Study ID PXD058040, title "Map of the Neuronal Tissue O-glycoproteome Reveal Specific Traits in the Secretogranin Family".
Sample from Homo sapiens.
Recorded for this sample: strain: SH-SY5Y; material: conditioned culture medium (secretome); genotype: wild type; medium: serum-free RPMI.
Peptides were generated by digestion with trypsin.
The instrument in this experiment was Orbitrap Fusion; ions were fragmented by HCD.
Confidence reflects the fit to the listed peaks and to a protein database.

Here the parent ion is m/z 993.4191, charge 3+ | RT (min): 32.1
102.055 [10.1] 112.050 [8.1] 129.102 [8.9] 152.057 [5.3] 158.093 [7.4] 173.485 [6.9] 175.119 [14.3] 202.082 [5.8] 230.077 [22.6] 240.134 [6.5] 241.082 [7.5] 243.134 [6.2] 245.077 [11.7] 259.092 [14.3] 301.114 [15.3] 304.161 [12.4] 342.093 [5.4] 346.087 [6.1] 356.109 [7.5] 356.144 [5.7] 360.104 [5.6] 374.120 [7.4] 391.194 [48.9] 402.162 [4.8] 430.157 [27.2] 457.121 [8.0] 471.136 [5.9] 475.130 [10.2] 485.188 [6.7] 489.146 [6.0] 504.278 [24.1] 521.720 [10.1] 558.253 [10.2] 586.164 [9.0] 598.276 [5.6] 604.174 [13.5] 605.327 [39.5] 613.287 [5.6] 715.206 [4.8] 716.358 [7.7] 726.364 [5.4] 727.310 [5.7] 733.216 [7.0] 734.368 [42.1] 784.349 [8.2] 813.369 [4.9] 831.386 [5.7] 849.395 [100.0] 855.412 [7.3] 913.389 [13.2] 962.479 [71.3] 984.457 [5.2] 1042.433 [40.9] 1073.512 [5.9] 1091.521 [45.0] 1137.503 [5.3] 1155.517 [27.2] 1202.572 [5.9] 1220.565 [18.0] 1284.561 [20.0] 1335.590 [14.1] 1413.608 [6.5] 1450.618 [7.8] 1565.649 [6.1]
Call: (+57.02)-GDAEKPEEELEEDDDEELDETLSER - favoured, 70%
Peaks accounted for: 102.055 immonium E, 158.093 y1-NH3, 175.119 y1, 202.082 a2, 230.077 b2, 241.082 internal-EE-H2O, 243.134 internal-EL, 245.077 internal-ED, 259.092 internal-EE, 301.114 b3, 304.161 y2, 342.093 internal-EDD-H2O, 346.087 internal-DDD, 356.109 internal-EED-H2O, 356.144 internal-PEE, 360.104 internal-EDD, 374.120 internal-EED, 391.194 y3, 402.162 a4, 430.157 b4, 475.130 internal-EDDD, 485.188 internal-PEEE, 489.146 internal-EEDD, 504.278 y4, 521.720 b9²⁺, 558.253 b5, 598.276 internal-PEEEL, 605.327 y5, 716.358 y6-H2O, 727.310 internal-PEEELE, 734.368 y6, 784.349 b7, 831.386 y7-H2O, 849.395 y7, 913.389 b8, 962.479 y8, 1042.433 b9, 1073.512 y9-H2O, 1091.521 y9, 1137.503 b10-H2O, 1155.517 b10, 1220.565 y10, 1284.561 b11, 1335.590 y11, 1413.608 b12, 1450.618 y12, 1565.649 y13